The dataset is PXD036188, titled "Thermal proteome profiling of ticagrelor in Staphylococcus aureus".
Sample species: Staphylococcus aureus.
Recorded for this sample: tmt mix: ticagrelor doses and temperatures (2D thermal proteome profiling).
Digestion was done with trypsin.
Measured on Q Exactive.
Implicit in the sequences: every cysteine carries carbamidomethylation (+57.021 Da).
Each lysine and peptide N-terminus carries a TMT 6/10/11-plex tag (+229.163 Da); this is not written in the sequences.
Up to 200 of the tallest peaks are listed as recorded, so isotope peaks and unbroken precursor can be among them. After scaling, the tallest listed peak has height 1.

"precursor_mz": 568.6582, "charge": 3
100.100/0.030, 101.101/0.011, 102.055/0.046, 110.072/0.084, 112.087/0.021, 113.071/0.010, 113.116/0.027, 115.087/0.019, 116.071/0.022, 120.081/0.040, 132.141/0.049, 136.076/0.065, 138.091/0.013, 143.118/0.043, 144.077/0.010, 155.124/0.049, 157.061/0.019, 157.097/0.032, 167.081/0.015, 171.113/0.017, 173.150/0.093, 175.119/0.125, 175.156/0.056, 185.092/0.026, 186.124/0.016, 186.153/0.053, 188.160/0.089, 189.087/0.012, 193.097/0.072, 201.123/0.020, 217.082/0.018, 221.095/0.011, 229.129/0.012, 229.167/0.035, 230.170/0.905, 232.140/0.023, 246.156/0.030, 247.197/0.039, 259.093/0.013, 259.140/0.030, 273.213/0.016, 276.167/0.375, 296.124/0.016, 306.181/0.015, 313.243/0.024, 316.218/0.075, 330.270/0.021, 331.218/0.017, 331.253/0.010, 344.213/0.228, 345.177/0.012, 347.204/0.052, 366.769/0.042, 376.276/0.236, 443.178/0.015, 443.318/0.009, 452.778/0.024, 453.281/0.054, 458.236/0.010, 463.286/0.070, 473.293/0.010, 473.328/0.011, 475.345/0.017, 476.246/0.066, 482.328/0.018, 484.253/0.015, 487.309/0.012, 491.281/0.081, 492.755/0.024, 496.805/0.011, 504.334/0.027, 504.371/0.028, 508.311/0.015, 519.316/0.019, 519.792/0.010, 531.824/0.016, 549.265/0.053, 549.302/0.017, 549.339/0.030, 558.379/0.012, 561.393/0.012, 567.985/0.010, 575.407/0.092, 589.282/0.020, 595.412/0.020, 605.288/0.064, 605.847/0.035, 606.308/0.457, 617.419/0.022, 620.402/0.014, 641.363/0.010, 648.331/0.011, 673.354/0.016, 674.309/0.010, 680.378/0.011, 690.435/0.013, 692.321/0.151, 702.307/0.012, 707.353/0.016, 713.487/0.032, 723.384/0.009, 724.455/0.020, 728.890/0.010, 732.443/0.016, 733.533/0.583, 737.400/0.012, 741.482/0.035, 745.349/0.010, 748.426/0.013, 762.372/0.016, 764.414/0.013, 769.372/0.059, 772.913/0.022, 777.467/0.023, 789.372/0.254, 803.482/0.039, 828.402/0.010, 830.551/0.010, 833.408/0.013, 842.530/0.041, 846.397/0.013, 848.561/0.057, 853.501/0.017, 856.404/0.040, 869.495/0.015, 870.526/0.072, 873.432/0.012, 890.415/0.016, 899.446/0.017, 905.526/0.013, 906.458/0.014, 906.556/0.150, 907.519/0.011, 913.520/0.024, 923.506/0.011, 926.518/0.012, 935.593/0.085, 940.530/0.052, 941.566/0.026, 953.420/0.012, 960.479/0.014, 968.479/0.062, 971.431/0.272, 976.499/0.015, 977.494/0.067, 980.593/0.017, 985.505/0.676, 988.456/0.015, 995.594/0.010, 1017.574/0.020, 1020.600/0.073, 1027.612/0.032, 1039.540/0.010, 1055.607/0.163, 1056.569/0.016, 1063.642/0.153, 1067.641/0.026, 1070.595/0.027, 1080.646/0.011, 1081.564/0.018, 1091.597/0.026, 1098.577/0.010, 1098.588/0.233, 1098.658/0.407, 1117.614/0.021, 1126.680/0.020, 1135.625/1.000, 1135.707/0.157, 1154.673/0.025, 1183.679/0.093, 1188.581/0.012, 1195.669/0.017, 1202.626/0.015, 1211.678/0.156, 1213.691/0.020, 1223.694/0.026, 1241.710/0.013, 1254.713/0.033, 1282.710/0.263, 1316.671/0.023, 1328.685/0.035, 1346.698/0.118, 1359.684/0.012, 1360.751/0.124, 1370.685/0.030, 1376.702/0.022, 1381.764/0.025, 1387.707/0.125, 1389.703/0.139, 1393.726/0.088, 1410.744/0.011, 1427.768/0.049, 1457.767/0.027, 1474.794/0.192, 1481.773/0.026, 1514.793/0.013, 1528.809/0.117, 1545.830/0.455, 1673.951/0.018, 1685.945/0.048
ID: NFDYSDKK - 99%
Modified residues: only the fixed ones
Formula: C69[13C]12H125N14[15N]3O22
Mass error: +1.7 ppm
Matched intensity: 30%
Backbone bonds with an ion: 7 of 7
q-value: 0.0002
Order taken from the database: none
Ion assignments: 230.170 whole tag, 733.533 y(2), 606.308 b(3), 1098.658 y(5), 971.431 b(6), 376.276 y(1), 344.213 b(1), 1360.751 y(7), 935.593 y(4), 491.281 b(2), 316.218 a(1), 463.286 a(2), 136.076 imm. Y, 769.372 b(4), 848.561 y(3), 120.081 imm. F, 856.404 b(5), 1328.685 b(7), 589.282 b(3)-NH3, 1213.691 y(6), 1195.669 y(6)-H2O, 953.420 b(6)-H2O, 1080.646 y(5)-H2O, 830.551 y(3)-H2O, 723.384 internal-YSDK